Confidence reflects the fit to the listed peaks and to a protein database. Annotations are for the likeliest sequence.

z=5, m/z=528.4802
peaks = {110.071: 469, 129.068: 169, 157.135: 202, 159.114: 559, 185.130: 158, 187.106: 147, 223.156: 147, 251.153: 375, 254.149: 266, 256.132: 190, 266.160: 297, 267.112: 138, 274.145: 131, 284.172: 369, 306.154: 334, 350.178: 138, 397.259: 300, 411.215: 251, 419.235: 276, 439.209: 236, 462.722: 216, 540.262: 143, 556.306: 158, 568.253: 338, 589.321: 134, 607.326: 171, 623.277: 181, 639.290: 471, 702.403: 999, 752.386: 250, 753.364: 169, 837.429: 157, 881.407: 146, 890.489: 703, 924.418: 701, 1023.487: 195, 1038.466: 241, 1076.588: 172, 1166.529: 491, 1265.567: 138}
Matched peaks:
- y2, 284.172
- y3, 397.259
- y6, 702.403
- y8, 890.489
- y10, 1076.588
- y24^3+, 837.429
- b2, 129.068
- b9, 881.407
- b12, 1166.529
- b13, 1265.567
- y2-H2O, 266.160
- int PGFH, 439.209
- int PGFHE, 568.253
- int PGFHEA, 639.290
- imm(H), 110.071
Candidate: GANPGFHEAIGDVLALSVSTPAHLHK, probability 0.90
Modified residues: none | Monoisotopic mass: 2637.3663 Da | Precursor mass error: -0.6 ppm | Share of listed intensity explained: 48%

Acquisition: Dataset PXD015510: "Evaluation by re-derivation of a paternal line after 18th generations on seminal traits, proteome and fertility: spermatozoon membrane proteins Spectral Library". Taxon: Oryctolagus cuniculus cuniculus. Sample details: strain: paternal line R; material: spermatozoa. Proteins were digested with trypsin. Measurements were performed with TripleTOF 5600 as the instrument.